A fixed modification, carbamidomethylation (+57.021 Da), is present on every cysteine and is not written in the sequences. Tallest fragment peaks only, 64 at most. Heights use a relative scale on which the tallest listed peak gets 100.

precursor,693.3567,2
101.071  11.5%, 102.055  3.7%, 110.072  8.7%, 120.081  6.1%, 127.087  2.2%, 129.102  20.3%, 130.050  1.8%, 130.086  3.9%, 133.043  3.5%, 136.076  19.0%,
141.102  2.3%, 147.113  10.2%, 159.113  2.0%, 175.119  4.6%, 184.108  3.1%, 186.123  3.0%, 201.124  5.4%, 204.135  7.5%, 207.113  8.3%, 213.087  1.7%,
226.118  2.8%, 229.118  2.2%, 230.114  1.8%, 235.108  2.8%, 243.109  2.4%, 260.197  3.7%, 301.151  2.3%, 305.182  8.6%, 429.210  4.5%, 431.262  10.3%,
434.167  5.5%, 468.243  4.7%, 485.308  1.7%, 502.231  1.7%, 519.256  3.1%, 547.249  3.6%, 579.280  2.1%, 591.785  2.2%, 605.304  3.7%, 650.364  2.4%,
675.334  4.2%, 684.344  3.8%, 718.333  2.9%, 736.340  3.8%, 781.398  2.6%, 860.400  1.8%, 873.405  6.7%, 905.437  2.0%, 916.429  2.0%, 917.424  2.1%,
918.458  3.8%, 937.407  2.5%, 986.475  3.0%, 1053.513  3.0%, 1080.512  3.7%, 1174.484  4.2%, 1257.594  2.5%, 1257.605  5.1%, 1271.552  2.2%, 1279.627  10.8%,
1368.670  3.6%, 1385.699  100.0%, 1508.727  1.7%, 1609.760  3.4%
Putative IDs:
* KGDVLHMHYTGK, 0.99
Precursor error: +4.8 ppm
Intensity explained: 60%
Bonds covered: 11 of 11
Source protein: Peptidyl-prolyl cis-trans isomerase FKBP2 (Fkbp2, P45878)
Residues: 46-57
Organism: Mus musculus
Stretches of unproven order: none
Interpreted peaks: 147.113 y1 | 204.135 y2 | 305.182 y3 | 468.243 y4 | 605.304 y5 | 736.340 y6 | 873.405 y7 | 986.475 y8 | 1257.605 y11 | 186.123 b2 | 301.151 b3 | 650.364 b6 | 781.398 b7 | 918.458 b8 | 591.785 b10 2+ | 129.102 y1-H2O | 130.086 y1-NH3 | 718.333 y6-H2O | 684.344 prec-H2O 2+ | 1385.699 prec | 110.072 imm(H) | 136.076 imm(Y)

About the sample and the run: Derived from Mus musculus. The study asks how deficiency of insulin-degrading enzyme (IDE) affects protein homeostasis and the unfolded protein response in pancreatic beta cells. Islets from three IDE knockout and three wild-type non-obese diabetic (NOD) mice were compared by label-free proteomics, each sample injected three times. Recorded for this sample: strain: NOD; material: pancreatic islets. Proteolysis: trypsin. MS/MS acquired on timsTOF. The peak lists were processed by MaxQuant, which moves fragments of known charge to their 1+ m/z.